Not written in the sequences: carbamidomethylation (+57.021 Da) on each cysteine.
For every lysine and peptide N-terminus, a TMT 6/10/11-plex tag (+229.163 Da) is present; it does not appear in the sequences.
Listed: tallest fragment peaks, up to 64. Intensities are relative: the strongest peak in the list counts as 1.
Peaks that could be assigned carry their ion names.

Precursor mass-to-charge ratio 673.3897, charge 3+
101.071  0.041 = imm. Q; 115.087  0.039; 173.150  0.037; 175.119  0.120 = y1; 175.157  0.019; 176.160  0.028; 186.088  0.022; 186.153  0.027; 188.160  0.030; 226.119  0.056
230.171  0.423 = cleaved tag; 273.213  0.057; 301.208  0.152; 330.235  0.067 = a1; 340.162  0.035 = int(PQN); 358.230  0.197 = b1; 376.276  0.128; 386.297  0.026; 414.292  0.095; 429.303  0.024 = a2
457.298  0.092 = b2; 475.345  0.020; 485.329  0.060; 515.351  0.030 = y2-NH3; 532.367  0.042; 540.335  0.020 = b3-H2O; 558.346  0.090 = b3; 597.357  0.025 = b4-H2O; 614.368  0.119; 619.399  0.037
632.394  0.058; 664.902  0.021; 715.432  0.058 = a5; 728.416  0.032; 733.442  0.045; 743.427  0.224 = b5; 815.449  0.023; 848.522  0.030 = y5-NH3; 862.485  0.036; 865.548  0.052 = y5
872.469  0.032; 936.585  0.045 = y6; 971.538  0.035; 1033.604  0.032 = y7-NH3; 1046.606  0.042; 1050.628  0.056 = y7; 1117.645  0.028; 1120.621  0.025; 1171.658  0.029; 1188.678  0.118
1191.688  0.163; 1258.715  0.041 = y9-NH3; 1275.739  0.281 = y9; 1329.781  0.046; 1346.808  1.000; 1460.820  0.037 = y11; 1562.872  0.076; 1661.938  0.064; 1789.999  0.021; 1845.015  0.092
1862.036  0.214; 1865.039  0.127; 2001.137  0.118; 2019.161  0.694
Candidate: QVTGQPQNASFVKR
P(correct): 0.99
Precursor error: -0.1 ppm | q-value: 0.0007 | Protein: Torsin-1A-interacting protein 1 (TOR1AIP1, Q5JTV8) | Species: Homo sapiens | Order not shown by the fragments: G4-Q5, P6-Q7, S10-K13

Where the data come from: The sample was taken from Homo sapiens. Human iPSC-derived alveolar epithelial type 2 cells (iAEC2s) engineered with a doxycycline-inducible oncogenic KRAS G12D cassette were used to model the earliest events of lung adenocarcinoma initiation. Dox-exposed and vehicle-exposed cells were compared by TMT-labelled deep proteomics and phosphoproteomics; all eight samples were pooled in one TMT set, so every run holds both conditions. Conditions of this sample: strain: iPSC line with NKX2-1 GFP and SFTPC tdTomato reporters; material: iPSC-derived alveolar epithelial type 2 cells; genotype: doxycycline-inducible KRAS G12D in AAVS1; extract: whole proteome; tmt mix: doxycycline vs vehicle. Cleavage enzyme: trypsin. The instrument was Q Exactive HF-X. Where isotope peaks gave a fragment's charge, it was converted to its singly charged m/z.